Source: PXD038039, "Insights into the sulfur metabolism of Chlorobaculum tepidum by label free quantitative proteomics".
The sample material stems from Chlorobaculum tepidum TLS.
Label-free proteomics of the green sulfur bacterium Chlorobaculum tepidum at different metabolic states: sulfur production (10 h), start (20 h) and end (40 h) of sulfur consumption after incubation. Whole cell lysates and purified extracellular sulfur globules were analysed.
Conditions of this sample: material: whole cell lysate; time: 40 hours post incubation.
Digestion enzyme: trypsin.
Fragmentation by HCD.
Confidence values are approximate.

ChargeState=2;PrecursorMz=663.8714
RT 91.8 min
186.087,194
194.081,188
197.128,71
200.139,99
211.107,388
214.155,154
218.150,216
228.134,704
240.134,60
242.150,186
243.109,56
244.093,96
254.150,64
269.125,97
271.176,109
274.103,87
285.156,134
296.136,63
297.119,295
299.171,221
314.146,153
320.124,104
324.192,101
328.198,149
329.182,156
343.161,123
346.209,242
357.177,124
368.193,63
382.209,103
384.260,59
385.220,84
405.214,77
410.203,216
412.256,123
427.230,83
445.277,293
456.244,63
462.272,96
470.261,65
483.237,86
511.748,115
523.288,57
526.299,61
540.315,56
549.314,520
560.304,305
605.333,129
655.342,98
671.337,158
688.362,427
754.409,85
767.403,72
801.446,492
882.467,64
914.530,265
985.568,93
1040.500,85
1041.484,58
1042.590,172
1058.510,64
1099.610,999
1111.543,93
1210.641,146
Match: VQGGALLQDVQAK
ID confidence: 99%
Molecular formula: C57H99N17O19; Monoisotopic mass: 1325.7303 Da; Intensity explained: 67%; Bond coverage: 10 of 12; Neutral mass: 1325.728 Da
What each peak is: int QG at 186.087 | a2 at 200.139 | b2-NH3 at 211.107 | int LQ-CO at 214.155 | y2 at 218.150 | b2 at 228.134 | int LQ at 242.150 | int QGG at 243.109 | int QD at 244.093 | b3 at 285.156 | int VQA at 299.171 | int QGGA at 314.146 | y3-H2O at 328.198 | y3-NH3 at 329.182 | int QDV at 343.161 | y3 at 346.209 | int LQD at 357.177 | y4 at 445.277 | int LQDV at 456.244 | int LLQD at 470.261 | b6 at 526.299 | y5 at 560.304 | y12-H2O 2+ at 605.333 | y6-NH3 at 671.337 | y6 at 688.362 | y7 at 801.446 | b9 at 882.467 | y8 at 914.530 | y9 at 985.568 | y10 at 1042.590 | y11 at 1099.610 | y12-NH3 at 1210.641